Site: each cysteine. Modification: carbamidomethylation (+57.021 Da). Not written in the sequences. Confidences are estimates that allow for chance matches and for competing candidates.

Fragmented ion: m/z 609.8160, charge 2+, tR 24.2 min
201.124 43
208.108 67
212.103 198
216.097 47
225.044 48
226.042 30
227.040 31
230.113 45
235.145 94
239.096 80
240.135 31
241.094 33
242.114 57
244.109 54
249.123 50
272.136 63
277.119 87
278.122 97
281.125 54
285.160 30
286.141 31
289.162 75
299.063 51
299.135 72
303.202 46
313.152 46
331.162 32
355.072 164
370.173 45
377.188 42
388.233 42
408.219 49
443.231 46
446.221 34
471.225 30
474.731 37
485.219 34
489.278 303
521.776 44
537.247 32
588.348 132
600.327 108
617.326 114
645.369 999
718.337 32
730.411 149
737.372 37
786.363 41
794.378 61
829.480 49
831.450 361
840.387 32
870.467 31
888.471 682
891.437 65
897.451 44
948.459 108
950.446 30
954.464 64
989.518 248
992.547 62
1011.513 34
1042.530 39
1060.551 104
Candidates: {"ASATGWGVTVNR": "99%"}
Mods: none; Chemical formula: C52H83N17O17; Mass error: +1.8 ppm; Intensity explained: 58%; Cleavages seen: 9 of 11; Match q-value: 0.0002; Protein match: Serine protease snake-like (LOC113516519, A0ABM3N0V2); Protein's organism: Galleria mellonella; Observed mass: 1217.617 Da; Order not fixed by the main ion series: A1-S2, N11-R12
Peak assignments: 201.124 VT internal, 212.103 b3-H2O, 230.113 b3, 244.109 GW internal, 272.136 y2-NH3, 289.162 y2, 313.152 b4-H2O, 331.162 b4, 370.173 b5-H2O, 388.233 y3, 489.278 y4, 521.776 y10-H2O++, 588.348 y5, 645.369 y6, 831.450 y7, 870.467 y8-H2O, 888.471 y8, 989.518 y9, 1060.551 y10
Apparently also in the isolation window: QPYVINAEGVK [z=2] - 303.202 y3, 617.326 y6, 730.411 y7, 829.480 y8, 992.547 y9

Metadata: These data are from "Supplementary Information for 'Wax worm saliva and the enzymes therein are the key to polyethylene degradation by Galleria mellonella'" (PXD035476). This one is from Galleria mellonella. Experimental condition: material: saliva; time: larva; medium: beeswax. The protease here was trypsin. MS instrument: Q Exactive HF.